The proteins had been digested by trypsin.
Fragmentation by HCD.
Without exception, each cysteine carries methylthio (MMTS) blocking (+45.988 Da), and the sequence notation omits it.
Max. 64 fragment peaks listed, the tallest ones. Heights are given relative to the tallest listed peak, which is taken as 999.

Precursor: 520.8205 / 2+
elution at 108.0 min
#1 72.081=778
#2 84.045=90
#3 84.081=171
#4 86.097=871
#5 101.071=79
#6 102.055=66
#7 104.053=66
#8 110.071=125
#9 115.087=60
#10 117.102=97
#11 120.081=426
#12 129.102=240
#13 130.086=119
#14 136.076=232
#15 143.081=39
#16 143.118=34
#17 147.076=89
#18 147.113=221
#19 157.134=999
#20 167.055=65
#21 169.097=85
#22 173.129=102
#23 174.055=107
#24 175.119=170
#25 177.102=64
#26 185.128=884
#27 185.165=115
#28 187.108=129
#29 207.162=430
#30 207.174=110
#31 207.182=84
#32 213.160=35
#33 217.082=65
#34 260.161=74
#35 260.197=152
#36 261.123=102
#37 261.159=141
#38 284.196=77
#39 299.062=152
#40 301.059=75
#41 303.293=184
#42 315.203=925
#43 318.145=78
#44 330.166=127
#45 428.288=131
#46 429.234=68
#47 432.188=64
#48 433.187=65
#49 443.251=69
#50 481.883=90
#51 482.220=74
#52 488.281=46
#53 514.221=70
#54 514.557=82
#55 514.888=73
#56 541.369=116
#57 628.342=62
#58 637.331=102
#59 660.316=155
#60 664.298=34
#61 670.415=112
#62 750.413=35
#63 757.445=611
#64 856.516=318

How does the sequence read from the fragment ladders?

The precursor, m/z 520.8205 with charge state 2+, has neutral mass 1039.626 Da.

y series, C-terminal end first, starting from the mass of water plus a proton (19.018):
y1 147.113: +128.095 = K
y3 315.203: +168.090 = possibly A + P (order not shown)
y4 428.288: +113.085 = L/I
y5 541.369: +113.081 = L/I
y6 670.415: +129.046 = E
y7 757.445: +87.030 = S
y8 856.516: +99.071 = V
Delta mass, final y ion to intact peptide (MH+): 184.12 = possibly A + L/I (order not shown)

b series, N-terminal residue first, counted from a proton (1.007):
b2 185.128: +184.121 = possibly A + L/I (order not shown)
b3 284.196: +99.068 = V

The steps fix {184.121}VSELL{168.090}K, where a mass stands for residues that they leave open. Each L may be isoleucine.

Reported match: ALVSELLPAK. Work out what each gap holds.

AL weighs 184.121, for the gap of 184.121.
PA weighs 168.090, for the gap of 168.090.
Total: 1039.628 Da calculated, 1039.626 Da from the precursor.

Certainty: near certain, 99%
Peak identities: 147.113 (y1), 315.203 (y3), 428.288 (y4), 541.369 (y5), 670.415 (y6), 757.445 (y7), 856.516 (y8), 185.128 (b2), 284.196 (b3), 129.102 (y1-H2O), 130.086 (y1-NH3), 157.134 (a2), 169.097 (int PA), 185.165 (int LV-CO), 187.108 (int VS), 213.160 (int LV), 217.082 (int SE), 330.166 (int SEL), 429.234 (int LVSE), 443.251 (int SELL), 72.081 (imm V), 84.045 (imm E-H2O), 84.081 (imm K-NH3), 86.097 (imm L/I), 102.055 (imm E)